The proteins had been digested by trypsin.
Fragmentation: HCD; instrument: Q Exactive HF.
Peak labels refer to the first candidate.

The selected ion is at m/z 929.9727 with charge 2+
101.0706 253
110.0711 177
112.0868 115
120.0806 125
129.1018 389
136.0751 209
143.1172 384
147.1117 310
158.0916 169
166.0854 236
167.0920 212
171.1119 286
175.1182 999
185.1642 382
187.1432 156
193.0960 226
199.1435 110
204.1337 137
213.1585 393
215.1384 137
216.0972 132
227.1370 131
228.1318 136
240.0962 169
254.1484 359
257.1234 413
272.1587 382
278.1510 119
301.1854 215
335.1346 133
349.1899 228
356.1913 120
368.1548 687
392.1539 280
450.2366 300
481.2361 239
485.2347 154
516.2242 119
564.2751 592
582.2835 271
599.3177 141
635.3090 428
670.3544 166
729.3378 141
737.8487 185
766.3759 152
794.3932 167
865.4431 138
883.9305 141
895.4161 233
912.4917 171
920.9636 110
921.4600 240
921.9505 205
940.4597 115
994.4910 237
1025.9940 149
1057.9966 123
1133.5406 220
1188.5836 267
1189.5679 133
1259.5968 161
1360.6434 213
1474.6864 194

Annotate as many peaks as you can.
[(175.1182, "y1+"), (143.1172, "a2+"), (272.1587, "b3+"), (254.1484, "b3-H2O+"), (171.1119, "b2+"), (1188.5836, "y9+"), (921.4600, "precursor-NH3++"), (994.4910, "y8+"), (895.4161, "y7+"), (1360.6434, "y11+"), (136.0751, "Y immonium"), (1474.6864, "y12+"), (737.8487, "y12++"), (110.0711, "H immonium"), (158.0916, "y1-NH3+"), (794.3932, "y13++"), (1259.5968, "y10+"), (766.3759, "y6+"), (729.3378, "y12-NH3++"), (865.4431, "b8+"), (112.0868, "R-NH3 immonium"), (920.9636, "precursor-H2O++")]

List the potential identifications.
1. GITINTAH[Carbamidomethyl]VEYNSNIR [fairly confident]

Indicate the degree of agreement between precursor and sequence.
Calculation gives m/z 929.9739, hence an error of -1.3 ppm.

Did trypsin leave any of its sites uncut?
Missed sites: 0.

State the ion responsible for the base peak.
That peak, m/z 175.1182, is y1+: the last residue (R), charge 1+.

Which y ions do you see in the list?
y1, y6, y7, y8, y9, y10, y11, y12 and y13.